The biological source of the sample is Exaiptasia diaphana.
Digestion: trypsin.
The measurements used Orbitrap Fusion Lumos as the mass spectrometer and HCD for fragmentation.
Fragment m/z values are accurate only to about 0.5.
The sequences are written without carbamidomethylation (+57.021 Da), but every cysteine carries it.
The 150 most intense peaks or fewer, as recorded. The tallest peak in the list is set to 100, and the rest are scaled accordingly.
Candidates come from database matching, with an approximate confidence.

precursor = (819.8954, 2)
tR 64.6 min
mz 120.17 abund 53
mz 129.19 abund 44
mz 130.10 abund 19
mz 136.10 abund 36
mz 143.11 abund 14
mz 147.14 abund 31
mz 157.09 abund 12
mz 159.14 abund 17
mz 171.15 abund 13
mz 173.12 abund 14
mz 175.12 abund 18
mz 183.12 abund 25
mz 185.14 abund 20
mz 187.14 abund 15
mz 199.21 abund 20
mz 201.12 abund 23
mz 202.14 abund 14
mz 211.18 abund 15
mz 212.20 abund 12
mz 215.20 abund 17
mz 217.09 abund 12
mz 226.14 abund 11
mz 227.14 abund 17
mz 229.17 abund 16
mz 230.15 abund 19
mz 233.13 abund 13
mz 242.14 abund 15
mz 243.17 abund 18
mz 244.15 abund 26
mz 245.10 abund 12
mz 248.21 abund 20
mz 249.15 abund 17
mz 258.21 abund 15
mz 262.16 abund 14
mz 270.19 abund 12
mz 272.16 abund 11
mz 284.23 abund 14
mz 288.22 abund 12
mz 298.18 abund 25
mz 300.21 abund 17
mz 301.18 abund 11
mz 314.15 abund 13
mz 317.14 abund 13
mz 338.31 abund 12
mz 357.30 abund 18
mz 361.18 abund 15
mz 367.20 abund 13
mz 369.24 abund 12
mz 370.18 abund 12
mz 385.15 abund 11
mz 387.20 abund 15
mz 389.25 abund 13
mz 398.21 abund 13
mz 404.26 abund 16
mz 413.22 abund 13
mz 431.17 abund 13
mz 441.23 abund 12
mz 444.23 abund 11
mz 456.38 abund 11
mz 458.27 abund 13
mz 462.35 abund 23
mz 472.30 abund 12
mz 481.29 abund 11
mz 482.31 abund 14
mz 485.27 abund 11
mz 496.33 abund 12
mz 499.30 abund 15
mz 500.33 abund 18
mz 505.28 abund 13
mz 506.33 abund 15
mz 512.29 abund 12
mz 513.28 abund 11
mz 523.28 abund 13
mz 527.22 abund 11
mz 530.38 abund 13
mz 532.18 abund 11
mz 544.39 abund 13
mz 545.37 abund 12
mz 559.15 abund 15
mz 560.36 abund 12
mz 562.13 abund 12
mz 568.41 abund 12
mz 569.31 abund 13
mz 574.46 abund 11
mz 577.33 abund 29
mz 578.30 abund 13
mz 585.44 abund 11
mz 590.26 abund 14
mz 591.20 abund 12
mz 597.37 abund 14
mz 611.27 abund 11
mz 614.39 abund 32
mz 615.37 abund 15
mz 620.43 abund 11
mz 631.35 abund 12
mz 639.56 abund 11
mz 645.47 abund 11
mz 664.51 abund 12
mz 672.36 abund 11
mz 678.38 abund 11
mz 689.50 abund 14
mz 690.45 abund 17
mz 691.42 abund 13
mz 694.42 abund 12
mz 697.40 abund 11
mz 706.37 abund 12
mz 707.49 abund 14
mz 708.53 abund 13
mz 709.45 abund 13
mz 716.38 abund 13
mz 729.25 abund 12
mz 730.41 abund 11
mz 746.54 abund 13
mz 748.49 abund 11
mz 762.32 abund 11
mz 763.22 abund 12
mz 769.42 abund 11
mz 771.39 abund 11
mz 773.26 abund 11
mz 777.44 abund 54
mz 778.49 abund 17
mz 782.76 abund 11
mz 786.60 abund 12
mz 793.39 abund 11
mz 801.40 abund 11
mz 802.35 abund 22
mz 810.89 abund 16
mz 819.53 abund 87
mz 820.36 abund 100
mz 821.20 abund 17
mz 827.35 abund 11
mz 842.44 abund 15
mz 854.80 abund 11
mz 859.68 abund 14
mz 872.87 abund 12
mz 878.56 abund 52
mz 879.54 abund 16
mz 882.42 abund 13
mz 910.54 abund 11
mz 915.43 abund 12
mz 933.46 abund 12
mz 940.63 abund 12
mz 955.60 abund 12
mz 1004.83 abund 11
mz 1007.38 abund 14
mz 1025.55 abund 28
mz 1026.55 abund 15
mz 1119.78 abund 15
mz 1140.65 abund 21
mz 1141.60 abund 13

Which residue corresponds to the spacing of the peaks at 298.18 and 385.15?
gap=86.97; residue=serine (S); residue mass=87.03

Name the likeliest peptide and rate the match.
[Gln->pyro-Glu]-QVSSNDFTSLDTLTK
Probability correct: 99%

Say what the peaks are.
120.17 immonium F; 129.19 y1-H2O; 147.14 y1; 183.12 a2; 211.18 b2; 248.21 y2; 270.19 a3; 298.18 b3; 367.20 b4-H2O; 385.15 b4; 462.35 y4; 481.29 b5-H2O; 482.31 b5-NH3; 499.30 b5; 577.33 y5; 578.30 y5+i; 614.39 b6; 615.37 b6+i; 690.45 y6; 777.44 y7; 778.49 y7+i; 810.89 precursor-H2O²⁺; 878.56 y8; 879.54 y8+i; 1025.55 y9; 1026.55 y9+i; 1140.65 y10; 1141.60 y10+i

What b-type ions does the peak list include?
b2, b3, b4, b5 and b6.